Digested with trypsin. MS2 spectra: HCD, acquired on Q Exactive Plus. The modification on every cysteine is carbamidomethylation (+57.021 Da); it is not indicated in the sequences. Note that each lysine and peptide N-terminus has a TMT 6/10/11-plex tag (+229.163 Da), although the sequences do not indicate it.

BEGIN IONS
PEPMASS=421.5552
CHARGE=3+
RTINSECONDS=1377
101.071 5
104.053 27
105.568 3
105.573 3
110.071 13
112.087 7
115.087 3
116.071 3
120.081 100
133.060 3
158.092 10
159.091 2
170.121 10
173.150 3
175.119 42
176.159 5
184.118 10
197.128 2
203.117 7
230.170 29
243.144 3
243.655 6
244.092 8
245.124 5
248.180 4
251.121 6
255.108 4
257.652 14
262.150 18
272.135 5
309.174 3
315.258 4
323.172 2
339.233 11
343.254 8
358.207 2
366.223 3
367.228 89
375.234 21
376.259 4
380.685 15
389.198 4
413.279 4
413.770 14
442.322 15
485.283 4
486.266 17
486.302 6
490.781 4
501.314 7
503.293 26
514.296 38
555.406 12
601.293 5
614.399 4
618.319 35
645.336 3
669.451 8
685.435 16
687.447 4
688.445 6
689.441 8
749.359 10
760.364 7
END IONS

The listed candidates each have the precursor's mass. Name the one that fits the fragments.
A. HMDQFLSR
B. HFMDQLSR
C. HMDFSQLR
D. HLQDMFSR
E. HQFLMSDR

B, i.e. HFMDQLSR. Matched b and y ions stand at 5 for A, 14 for B, 6 for C, 4 for D and 3 for E.

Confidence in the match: 99%
Peaks accounted for:
175.119	y1 +R
262.150	y2 +S
375.234	y3 +L
503.293	y4 +Q
618.319	y5 +D
749.359	y6 +M
367.228	b1 +H
184.118	b1++
514.296	b2 +F
257.652	b2++
645.336	b3 +M
323.172	b3++
760.364	b4 +D
380.685	b4++
158.092	y1-NH3
245.124	y2-NH3
358.207	y3-NH3
485.283	y4-H2O
486.266	y4-NH3
243.144	y4-H2O++
601.293	y5-NH3
339.233	a1
486.302	a2
244.092	internal-DQ
101.071	Q immonium
104.053	M immonium
110.071	H immonium
112.087	R-NH3 immonium
120.081	F immonium
230.170	intact tag